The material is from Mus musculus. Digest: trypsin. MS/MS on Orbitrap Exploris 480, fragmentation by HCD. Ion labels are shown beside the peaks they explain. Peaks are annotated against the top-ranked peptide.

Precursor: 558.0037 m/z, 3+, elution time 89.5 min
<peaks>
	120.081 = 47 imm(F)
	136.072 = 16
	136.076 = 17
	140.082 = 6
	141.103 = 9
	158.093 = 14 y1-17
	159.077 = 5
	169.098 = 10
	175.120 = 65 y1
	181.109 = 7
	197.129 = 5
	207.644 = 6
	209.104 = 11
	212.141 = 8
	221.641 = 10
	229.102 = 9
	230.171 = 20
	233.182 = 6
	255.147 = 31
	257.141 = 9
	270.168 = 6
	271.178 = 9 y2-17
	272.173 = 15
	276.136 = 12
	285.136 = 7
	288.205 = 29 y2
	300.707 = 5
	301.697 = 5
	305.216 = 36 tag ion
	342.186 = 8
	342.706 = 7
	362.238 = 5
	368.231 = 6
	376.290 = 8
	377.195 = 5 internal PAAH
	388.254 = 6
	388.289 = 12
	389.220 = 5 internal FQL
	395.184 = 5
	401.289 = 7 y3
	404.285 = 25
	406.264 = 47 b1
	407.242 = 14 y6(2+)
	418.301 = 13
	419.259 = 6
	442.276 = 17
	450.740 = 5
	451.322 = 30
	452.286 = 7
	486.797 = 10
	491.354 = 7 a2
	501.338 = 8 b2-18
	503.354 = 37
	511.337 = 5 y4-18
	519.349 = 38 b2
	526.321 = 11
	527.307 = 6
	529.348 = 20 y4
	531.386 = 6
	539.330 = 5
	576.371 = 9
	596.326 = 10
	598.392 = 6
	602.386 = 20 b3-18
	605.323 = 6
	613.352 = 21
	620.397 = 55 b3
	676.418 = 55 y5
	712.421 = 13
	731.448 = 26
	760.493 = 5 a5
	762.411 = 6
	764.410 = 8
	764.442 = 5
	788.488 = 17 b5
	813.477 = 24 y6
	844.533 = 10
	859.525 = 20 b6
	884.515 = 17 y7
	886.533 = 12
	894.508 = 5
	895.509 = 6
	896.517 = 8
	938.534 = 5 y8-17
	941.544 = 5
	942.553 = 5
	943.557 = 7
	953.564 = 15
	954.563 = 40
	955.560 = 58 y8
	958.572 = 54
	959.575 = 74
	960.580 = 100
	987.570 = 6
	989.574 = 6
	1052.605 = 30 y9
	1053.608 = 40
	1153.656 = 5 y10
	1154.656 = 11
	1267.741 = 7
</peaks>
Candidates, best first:
1. [+304.2071]-TITPAAHFQLLR (very high, 99%)
Elemental formula: C71[13C]7H127N19[15N]2O19; Calculated monoisotopic mass: 1670.9793 Da; Bond coverage: 11 of 11; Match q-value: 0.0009; Source protein: E1A-binding protein p400 (Ep400, Q8CHI8); Organism: Mus musculus; Neutral mass: 1670.989 Da